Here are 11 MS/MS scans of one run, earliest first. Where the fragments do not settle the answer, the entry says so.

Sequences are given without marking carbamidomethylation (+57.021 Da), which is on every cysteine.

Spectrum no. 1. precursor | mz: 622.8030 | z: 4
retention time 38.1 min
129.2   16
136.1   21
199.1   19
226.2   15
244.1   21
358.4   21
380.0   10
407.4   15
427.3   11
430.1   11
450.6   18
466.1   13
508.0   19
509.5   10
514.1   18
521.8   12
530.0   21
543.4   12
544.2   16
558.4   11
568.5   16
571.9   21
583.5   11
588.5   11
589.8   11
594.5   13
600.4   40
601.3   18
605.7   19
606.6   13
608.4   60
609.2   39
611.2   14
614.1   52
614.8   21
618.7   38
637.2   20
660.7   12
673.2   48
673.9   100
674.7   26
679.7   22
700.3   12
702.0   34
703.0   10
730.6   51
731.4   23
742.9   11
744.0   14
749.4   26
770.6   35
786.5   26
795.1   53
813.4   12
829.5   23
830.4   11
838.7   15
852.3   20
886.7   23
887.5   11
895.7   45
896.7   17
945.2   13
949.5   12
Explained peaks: 673.9 [b11(2+)], 608.4 [b10(2+)], 795.1 [b13(2+)], 730.6 [b12(2+)], 673.2 [b6], 895.7 [b15(2+)], 600.4 [y5], 770.6 [y13(2+)], 702.0 [y12(2+)], 786.5 [b7], 136.1 [imm. Y], 244.1 [y2], 571.9 [y10(2+)], 358.4 [y3], 852.3 [y14(2+)], 601.3 [y5 13C], 568.5 [y14(3+)], 129.2 [y1-18], 838.7 [b14(2+)], 407.4 [y7(2+)], 226.2 [y2-18], 945.2 [b16(2+)], 813.4 [y7], 949.5 [b8], 427.3 [b4-17], 558.4 [b5]
Peptide: TREGNDLYHEMIESNVNKNPK
Match confidence: very high, 99%

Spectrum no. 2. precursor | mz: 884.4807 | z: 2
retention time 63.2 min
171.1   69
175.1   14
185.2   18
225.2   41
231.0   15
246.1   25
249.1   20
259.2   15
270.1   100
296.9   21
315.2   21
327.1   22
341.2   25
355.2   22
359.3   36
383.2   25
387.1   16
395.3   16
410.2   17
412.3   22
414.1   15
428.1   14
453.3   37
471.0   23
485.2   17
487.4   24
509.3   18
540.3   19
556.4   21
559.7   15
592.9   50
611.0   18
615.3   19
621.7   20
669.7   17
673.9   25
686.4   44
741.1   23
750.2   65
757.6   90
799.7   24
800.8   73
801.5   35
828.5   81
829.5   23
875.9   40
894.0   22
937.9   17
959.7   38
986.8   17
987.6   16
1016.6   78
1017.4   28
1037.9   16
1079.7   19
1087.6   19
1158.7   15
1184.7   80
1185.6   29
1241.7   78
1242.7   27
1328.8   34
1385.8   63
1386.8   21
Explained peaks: 270.1 [b3], 757.6 [y7], 828.5 [y8], 1184.7 [y12], 1016.6 [y10], 1241.7 [y13], 171.1 [b2], 750.2 [y16(2+)], 1385.8 [y15], 592.9 [y12(2+)], 686.4 [y6], 875.9 [precursor-18(2+)], 959.7 [y9], 359.3 [y3], 1328.8 [y14], 1185.6 [y12 13C], 1017.4 [y10 13C], 1242.7 [y13 13C], 383.2 [b4], 246.1 [y2], 487.4 [y4], 799.7 [y17(2+)], 741.1 [y16-18(2+)], 829.5 [y8 13C], 412.3 [a5], 1386.8 [y15 13C], 556.4 [a7], 615.3 [y5], 1087.6 [y11], 509.3 [b6-18], 175.1 [y1]
Peptide: VAVIGSGPAGMAAAQQLAR
Match confidence: very high, 99%

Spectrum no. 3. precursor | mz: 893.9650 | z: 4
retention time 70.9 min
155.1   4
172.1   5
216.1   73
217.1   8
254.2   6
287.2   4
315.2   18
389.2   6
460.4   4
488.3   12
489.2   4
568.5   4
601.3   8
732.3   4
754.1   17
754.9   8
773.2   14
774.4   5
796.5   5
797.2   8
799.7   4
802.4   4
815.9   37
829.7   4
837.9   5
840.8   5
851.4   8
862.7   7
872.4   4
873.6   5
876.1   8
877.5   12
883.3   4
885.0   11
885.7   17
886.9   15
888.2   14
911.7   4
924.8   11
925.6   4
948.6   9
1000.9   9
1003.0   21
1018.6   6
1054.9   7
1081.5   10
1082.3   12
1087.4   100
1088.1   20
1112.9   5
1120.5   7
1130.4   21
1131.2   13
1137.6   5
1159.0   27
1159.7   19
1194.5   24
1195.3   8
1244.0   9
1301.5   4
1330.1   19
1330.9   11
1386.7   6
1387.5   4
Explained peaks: 1087.4 [b11], 216.1 [b2], 1159.0 [y21(2+)], 1194.5 [y22(2+)], 1130.4 [y20(2+) or y10-17], 1330.1 [y25(2+)], 315.2 [b3], 754.1 [y20(3+)], 924.8 [y26(3+)], 1081.5 [y19(2+)], 1244.0 [y23(2+)], 1018.6 [y9], 796.5 [y22(3+)], 568.5 [b6], 287.2 [a3], 732.3 [y6-17], 802.4 [b8]
Peptide: TNVPGVYAIGDVAGPPMLAHKAEHEGVLCVETIK
Match confidence: low, 45%
Not ruled out: TNVPGVYAIGDVAGPPMLAHKAEHEGVICVETIK (low, 45%)

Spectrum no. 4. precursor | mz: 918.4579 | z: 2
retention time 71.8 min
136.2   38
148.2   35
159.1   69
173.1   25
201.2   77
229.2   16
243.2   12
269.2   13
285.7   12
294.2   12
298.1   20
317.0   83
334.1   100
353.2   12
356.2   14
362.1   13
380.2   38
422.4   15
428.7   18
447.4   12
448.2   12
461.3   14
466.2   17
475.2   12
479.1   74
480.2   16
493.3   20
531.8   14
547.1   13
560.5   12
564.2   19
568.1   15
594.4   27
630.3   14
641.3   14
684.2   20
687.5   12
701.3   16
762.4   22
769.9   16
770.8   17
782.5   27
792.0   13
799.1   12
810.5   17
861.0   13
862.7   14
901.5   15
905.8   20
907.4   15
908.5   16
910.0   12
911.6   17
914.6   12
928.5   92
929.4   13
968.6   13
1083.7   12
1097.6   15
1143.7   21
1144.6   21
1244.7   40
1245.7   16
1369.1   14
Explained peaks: 334.1 [y2], 928.5 [y8], 201.2 [b2], 479.1 [b4], 159.1 [imm. W], 1244.7 [y11], 136.2 [imm. Y], 148.2 [y1], 173.1 [a2], 762.4 [b7-18], 1143.7 [y10], 480.2 [b4 13C], 908.5 [b8], 1245.7 [y11 13C], 461.3 [b4-18], 929.4 [y8 13C]
Peptide: VTYDITSKPPGTIEWE
Match confidence: very high, 98%

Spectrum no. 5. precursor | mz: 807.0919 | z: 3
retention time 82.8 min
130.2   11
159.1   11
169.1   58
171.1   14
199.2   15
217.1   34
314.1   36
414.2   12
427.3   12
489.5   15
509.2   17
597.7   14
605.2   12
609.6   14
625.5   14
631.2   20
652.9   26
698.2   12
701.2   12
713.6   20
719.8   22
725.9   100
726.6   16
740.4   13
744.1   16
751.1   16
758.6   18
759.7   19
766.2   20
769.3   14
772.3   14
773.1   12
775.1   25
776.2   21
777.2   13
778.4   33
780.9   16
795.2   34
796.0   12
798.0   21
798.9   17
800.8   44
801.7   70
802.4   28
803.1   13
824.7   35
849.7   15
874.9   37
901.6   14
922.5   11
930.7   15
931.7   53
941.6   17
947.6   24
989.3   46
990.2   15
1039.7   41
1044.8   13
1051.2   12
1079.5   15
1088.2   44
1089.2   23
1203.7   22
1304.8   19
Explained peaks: 725.9 [y21(3+)], 931.7 [y18(2+)], 989.3 [y19(2+)], 1088.2 [y21(2+)], 1039.7 [y20(2+)], 874.9 [y17(2+)], 314.1 [a3], 824.7 [y16(2+) or b16(2+)], 217.1 [a2], 652.9 [y13(2+)], 775.1 [y15(2+)], 1203.7 [y12], 1304.8 [y13], 930.7 [y9], 772.3 [b7 or y7]
Peptide: LMPTDLTVMITGESGTGKELVAR
Match confidence: very high, 99%

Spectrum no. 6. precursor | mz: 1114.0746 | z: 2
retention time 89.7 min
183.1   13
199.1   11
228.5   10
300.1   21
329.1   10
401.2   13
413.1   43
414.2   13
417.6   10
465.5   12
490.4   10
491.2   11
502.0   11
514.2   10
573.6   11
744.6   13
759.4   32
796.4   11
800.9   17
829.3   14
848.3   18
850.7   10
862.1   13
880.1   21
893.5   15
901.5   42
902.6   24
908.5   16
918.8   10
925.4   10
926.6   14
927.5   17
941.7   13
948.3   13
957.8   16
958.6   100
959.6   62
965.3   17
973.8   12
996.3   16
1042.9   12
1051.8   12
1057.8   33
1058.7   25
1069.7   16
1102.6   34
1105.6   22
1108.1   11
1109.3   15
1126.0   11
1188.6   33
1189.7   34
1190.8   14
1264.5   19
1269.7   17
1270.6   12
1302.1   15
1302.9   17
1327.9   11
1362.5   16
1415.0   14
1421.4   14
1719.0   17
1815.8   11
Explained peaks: 958.6 [y10], 959.6 [y10 13C], 413.1 [b4], 901.5 [y9], 1057.8 [y11 or y21(2+)], 1188.6 [y12], 902.6 [y9 13C], 1269.7 [b12], 908.5 [b9-18], 1415.0 [y14], 926.6 [b9], 401.2 [y3-18], 414.2 [b4 13C], 183.1 [a2], 1270.6 [b12 13C], 490.4 [y4], 850.7 [y17-18(2+)]
Peptide: LPSDPSTDIIMVGPGTGVAPFR
Match confidence: high, 90%

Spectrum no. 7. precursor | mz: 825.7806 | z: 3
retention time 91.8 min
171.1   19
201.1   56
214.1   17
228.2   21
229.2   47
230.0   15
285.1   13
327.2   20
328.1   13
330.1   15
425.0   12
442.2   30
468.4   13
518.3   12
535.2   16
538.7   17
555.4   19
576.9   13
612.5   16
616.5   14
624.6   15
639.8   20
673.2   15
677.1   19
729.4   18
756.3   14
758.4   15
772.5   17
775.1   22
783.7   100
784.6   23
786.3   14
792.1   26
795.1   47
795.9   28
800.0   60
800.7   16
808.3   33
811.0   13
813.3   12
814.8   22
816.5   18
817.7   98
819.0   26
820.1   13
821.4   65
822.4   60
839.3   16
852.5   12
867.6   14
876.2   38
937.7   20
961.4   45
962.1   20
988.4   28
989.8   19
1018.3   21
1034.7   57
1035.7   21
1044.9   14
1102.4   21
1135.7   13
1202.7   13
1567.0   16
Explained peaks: 783.7 [y15(2+)], 1034.7 [y10], 201.1 [a2], 229.2 [b2], 961.4 [y19(2+)], 876.2 [y17(2+)], 442.2 [b4], 1035.7 [y10 13C], 937.7 [y9], 555.4 [b5], 729.4 [y7], 612.5 [b6], 616.5 [y6], 1044.9 [b20(2+)], 1135.7 [y11]
Peptide: DIVNLGIGQPDFATPAHIVEAGIK
Match confidence: very high, 99%

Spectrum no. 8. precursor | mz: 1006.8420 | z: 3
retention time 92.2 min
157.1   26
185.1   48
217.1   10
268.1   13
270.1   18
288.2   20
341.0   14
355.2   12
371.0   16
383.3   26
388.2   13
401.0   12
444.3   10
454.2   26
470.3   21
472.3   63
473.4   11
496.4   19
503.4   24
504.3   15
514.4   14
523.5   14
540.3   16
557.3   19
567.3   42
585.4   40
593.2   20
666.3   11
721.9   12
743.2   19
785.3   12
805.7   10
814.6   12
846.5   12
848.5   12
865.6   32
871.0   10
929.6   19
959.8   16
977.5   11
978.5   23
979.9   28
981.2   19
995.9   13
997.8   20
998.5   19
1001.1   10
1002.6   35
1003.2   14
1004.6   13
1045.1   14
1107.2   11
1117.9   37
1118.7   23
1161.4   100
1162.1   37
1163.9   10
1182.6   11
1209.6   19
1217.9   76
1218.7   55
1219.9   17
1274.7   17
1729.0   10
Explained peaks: 1161.4 [y22(2+)], 1217.9 [y23(2+)], 472.3 [b5], 185.1 [b2], 567.3 [b6-18], 585.4 [b6], 1117.9 [y21(2+)], 157.1 [a2], 454.2 [b5-18], 503.4 [y4], 557.3 [a6], 959.8 [y8], 514.4 [y14(3+)], 388.2 [y3], 846.5 [y7], 814.6 [y15(2+)], 473.4 [b5 13C], 1001.1 [precursor-18(3+)], 1729.0 [y16], 444.3 [a5]
Peptide: ALADTIISGGYDITSGGTDNHLMLVDLQK
Match confidence: high, 90%

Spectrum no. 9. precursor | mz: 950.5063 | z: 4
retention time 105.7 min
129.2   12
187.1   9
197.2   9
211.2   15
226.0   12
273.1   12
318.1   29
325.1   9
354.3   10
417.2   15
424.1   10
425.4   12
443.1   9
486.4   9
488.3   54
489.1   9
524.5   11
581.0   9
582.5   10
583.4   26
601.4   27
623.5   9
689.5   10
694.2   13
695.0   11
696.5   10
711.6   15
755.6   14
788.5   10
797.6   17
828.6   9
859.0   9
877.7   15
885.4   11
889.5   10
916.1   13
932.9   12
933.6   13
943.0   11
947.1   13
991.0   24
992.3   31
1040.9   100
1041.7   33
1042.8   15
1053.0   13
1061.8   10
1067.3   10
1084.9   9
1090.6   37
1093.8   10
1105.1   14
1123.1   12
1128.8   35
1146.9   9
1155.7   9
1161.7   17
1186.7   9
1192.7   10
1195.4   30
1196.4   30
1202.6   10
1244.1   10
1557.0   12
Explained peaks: 1040.9 [y19(2+)], 488.3 [b5], 1090.6 [y20(2+)], 1128.8 [y32(3+)], 992.3 [y18(2+)], 1195.4 [y22(2+)], 318.1 [b3], 601.4 [b6], 583.4 [b6-18 or b12-18(2+)], 1161.7 [y33(3+)], 417.2 [b4], 694.2 [y19(3+)], 129.2 [y1-18], 1557.0 [y14], 1067.3 [y30(3+)], 1155.7 [a12 or y33-18(3+)], 828.6 [y15(2+)], 187.1 [b2], 1146.9 [y21(2+)], 489.1 [b5 13C]
Peptide: DAMVALGGDPQKINPLVPVDLVIDHSVIVDEFGTPK
Match confidence: high, 90%

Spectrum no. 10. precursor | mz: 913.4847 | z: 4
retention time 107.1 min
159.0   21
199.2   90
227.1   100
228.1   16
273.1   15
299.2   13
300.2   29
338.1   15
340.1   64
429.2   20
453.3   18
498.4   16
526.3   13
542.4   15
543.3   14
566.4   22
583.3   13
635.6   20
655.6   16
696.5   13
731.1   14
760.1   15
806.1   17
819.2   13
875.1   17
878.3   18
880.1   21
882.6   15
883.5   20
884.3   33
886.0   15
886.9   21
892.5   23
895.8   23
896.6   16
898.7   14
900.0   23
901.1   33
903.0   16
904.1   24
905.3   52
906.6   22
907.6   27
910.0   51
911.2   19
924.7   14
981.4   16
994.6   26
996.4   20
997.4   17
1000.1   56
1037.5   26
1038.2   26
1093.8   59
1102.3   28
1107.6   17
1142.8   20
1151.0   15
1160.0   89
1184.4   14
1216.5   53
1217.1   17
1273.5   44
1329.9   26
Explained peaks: 227.1 [b2], 199.2 [a2 or y3(2+)], 1160.0 [y20(2+)], 340.1 [b3], 1216.5 [y21(2+)], 1102.3 [y19(2+)], 994.6 [b8], 1037.5 [y18(2+)], 159.0 [imm. W], 996.4 [y8], 1107.6 [b9], 882.6 [y7], 526.3 [b4], 583.3 [y5], 696.5 [y6]
Peptide: LLLWEPELLLLDEPTNHLDAETVNWLEGHLK
Match confidence: very high, 99%

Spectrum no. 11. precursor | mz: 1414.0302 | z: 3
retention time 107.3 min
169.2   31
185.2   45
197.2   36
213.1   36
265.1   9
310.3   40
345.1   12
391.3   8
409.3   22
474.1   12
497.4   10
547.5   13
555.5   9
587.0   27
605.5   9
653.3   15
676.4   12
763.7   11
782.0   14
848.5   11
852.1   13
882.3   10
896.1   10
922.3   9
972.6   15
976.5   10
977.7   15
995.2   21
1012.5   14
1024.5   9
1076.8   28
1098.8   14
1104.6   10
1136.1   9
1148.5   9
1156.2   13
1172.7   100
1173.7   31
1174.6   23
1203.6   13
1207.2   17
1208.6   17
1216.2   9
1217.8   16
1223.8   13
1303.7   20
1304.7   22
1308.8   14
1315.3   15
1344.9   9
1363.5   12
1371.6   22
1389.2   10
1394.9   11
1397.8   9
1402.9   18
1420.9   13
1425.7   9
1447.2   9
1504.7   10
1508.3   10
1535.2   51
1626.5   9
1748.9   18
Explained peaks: 1172.7 [y12], 185.2 [a2], 310.3 [b3], 213.1 [b2], 1173.7 [y12 13C], 587.0 [y12(2+)], 1304.7 [b13-18], 409.3 [b4], 1303.7 [y13], 1402.9 [y14], 1208.6 [b11], 1207.2 [b23-18(2+)], 977.7 [b9-18], 547.5 [y5], 345.1 [y3], 848.5 [y8], 976.5 [y10], 882.3 [b8], 1216.2 [b23(2+)], 391.3 [b4-18]
Peptide: VLPVPMMNIVNGGAHADNPIDFQEFMVMPVGATSLSDAVR
Match confidence: high, 90%

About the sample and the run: The sample analysed here came from Methylorubrum extorquens PA1. Conditions of this sample: strain: PA1; material: bacterial cells; setting: in planta (Arabidopsis thaliana phyllosphere). Protease for the digest: trypsin. Fragment spectra were generated by HCD and measured on Orbitrap Fusion. Low-resolution MS/MS; allow 0.5 m/z on fragment masses.